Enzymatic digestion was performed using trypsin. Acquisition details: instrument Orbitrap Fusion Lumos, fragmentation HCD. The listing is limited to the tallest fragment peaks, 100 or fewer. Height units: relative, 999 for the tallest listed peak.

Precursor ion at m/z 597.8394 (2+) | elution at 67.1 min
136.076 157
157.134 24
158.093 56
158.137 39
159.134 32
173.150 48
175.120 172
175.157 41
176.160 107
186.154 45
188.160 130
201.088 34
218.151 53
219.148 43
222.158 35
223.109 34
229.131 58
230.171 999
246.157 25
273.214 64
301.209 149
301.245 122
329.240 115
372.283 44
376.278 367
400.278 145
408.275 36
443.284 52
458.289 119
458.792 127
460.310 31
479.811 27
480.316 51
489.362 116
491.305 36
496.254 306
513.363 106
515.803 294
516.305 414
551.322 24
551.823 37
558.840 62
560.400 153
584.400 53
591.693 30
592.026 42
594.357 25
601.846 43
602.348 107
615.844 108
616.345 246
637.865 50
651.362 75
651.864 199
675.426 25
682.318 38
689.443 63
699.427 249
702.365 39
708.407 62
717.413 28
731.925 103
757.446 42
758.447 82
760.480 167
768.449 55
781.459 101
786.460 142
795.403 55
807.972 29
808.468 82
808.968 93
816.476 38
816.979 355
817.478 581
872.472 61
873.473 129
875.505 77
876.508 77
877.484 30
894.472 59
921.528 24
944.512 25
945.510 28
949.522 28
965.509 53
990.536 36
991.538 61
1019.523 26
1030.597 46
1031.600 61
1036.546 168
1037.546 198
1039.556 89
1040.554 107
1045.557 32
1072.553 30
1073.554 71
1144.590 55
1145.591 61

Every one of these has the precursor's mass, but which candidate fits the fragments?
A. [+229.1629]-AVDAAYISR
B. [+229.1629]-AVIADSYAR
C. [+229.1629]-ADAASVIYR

B, [+229.1629]-AVIADSYAR. Matched ions (b and y): 5 for A, 13 for B and 4 for C.

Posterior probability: 0.99
Fragment matches:
175.120 y1 +R
246.157 y2 +A
496.254 y4 +SY
682.318 y6 +AD
795.403 y7 +I
894.472 y8 +V
301.209 b1 +[+229.1629]-A
400.278 b2 +V
513.363 b3 +I
584.400 b4 +A
699.427 b5 +D
786.460 b6 +S
949.522 b7 +Y
158.093 y1-17
229.131 y2-17
768.449 b6-18
273.214 a1
372.283 a2
921.528 a7
136.076 imm(Y)
230.171 whole tag